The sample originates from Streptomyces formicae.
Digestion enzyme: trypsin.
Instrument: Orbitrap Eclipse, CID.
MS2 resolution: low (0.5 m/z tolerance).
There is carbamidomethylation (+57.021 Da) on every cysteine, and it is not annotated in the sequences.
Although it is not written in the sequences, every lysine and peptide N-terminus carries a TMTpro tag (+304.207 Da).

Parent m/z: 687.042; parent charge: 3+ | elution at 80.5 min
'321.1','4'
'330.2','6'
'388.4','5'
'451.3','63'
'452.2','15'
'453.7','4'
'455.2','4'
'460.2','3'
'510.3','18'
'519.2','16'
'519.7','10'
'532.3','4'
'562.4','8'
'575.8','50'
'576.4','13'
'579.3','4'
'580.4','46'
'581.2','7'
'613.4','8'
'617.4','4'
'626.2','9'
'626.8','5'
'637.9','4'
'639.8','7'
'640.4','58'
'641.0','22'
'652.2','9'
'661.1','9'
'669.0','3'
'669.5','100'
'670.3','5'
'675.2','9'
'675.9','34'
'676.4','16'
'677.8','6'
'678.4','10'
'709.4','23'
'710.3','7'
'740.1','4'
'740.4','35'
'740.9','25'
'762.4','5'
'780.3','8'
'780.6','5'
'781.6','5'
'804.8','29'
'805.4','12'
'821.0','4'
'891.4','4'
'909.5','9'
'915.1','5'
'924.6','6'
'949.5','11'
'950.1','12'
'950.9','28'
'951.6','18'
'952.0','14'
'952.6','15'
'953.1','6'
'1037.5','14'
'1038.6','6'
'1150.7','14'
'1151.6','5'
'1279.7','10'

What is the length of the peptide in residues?
12 residues.

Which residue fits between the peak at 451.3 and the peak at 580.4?
For a gap of 129.1, the match is glutamate (E), with residue mass 129.0.

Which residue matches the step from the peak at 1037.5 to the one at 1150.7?
Difference 113.2, in line with leucine or isoleucine (L/I) (residue mass 113.1).

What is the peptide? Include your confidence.
M(+15.99)IEETLLEAEEK, probability 99%

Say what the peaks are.
451.3 y1, 452.2 y1 iso1, 455.2 y5++, 510.3 b6-H2O++, 519.2 b6++, 562.4 y2-H2O, 575.8 b7++, 580.4 y2, 581.2 y2 iso1, 640.4 b8++, 675.9 b9++, 709.4 y3, 710.3 y3 iso1, 740.4 b10++, 762.4 y4-H2O, 780.3 y4, 804.8 b11++ or y11++, 891.4 y5-H2O, 909.5 y5, 924.6 b5, 1037.5 b6, 1038.6 b6 iso1, 1150.7 b7, 1151.6 b7 iso1, 1279.7 b8